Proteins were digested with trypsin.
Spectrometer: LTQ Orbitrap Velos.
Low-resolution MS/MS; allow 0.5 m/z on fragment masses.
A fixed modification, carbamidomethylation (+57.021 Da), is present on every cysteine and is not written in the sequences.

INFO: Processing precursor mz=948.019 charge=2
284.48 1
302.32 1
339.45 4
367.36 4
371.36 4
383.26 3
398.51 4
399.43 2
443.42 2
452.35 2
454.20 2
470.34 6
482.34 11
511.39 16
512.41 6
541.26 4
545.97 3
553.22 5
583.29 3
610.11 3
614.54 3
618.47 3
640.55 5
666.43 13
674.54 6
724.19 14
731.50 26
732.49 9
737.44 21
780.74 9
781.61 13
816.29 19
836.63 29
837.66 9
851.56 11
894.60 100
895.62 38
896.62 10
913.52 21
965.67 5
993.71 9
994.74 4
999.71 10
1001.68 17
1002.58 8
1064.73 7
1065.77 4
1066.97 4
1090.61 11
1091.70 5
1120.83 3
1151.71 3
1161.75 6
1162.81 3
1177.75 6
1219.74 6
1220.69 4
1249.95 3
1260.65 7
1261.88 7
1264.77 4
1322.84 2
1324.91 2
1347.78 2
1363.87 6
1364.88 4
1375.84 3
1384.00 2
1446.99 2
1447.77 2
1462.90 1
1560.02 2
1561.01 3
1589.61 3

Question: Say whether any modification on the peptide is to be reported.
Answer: Modifications to report: none.

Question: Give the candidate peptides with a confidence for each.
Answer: YGYKPTAIPVAVDALAVF, probability 99%

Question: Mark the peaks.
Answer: [(1001.68, "y10"), (781.61, "b7"), (894.60, "b8"), (1090.61, "b10"), (1161.75, "b11"), (1260.65, "b12"), (1375.84, "b13"), (1446.99, "b14"), (724.19, "b14(2+)"), (1560.02, "b15"), (780.74, "b15(2+)"), (816.29, "b16(2+)"), (1347.78, "a13"), (895.62, "b8 isotope"), (1002.58, "y10 isotope"), (1091.70, "b10 isotope"), (1162.81, "b11 isotope")]